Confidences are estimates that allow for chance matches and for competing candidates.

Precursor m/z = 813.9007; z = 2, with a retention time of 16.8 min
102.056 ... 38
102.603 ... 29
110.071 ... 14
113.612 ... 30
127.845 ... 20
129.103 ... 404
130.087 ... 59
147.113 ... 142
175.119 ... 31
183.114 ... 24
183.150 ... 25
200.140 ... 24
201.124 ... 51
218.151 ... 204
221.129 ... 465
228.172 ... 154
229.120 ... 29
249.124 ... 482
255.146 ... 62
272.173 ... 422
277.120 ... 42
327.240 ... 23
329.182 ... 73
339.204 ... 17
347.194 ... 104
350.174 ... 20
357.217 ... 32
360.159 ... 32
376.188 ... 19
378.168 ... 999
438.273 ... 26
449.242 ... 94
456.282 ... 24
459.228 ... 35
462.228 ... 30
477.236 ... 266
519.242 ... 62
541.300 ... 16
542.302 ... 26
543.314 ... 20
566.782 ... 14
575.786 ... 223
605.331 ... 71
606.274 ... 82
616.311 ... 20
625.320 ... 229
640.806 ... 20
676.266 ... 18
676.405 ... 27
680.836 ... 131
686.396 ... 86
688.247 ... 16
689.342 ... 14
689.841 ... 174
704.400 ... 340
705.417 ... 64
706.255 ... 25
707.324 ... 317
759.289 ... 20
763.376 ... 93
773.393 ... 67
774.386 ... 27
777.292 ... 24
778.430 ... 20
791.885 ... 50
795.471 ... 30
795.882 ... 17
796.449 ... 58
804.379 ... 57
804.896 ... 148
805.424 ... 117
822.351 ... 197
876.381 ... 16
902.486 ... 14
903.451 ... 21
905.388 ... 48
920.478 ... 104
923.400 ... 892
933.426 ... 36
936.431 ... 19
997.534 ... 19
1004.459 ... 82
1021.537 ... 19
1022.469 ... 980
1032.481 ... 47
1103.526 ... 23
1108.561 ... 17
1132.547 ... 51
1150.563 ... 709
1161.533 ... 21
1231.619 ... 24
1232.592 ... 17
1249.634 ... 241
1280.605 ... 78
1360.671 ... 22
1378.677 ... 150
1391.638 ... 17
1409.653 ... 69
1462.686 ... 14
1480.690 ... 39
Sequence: TFEVKVTDTSGDEAK [0.99]
Modifications: none | Molecular formula: C69H111N17O28 | Monoisotopic mass: 1625.7784 Da | Explained intensity: 86% | Backbone bonds with an ion: 13 of 14 | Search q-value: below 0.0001 | Protein: Hemolysin-type calcium-binding repeat protein (DVU_1012, Q72DB7) | Stretches of unproven order: G11-D12
Fragment ions: imm. E at 102.056, y1-H2O at 129.103, y1-NH3 at 130.087, y1 at 147.113, y2-H2O at 200.140, y2-NH3 at 201.124, y2 at 218.151, a2 at 221.129, internal VK at 228.172, internal EV at 229.120, b2 at 249.124, internal FE at 277.120, internal VKV at 327.240, y3-H2O at 329.182, internal EVK-H2O at 339.204, y3 at 347.194, a3 at 350.174, internal EVK at 357.217, b3-H2O at 360.159, internal FEV at 376.188, b3 at 378.168, a4 at 449.242, internal EVKV at 456.282, b4-H2O at 459.228, b4 at 477.236, y5 at 519.242, y11-H2O²⁺ at 566.782, y11²⁺ at 575.786, b5 at 605.331, y6 at 606.274, y12-H2O²⁺ at 616.311, y12²⁺ at 625.320, b12²⁺ at 640.806, a6 at 676.405, y13-H2O²⁺ at 680.836, b6-H2O at 686.396, y13²⁺ at 689.841, b6 at 704.400, y7 at 707.324, y14²⁺ at 763.376, precursor-H2O²⁺ at 804.896, y8 at 822.351, b8-NH3 at 903.451, y9-H2O at 905.388, b8 at 920.478, y9 at 923.400, y10-H2O at 1004.459, y10 at 1022.469, b10 at 1108.561, y11-H2O at 1132.547, y11 at 1150.563, y12-H2O at 1231.619, y12 at 1249.634, b12 at 1280.605, y13-H2O at 1360.671, y13 at 1378.677, b13-H2O at 1391.638, b13 at 1409.653, b14-H2O at 1462.686, b14 at 1480.690

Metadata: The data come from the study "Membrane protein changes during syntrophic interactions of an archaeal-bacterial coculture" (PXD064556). The study covers Nitratidesulfovibrio vulgaris str. Hildenborough and Methanococcus maripaludis S2. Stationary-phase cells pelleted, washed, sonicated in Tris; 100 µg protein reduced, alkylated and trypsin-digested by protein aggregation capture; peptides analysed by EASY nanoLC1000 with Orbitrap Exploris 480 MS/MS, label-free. Recorded for this sample: material: whole cells; medium: CCMA medium, anaerobic, 37 °C; time: stationary phase. Protease for the digest: trypsin. Measured on Orbitrap Exploris 480 (HCD).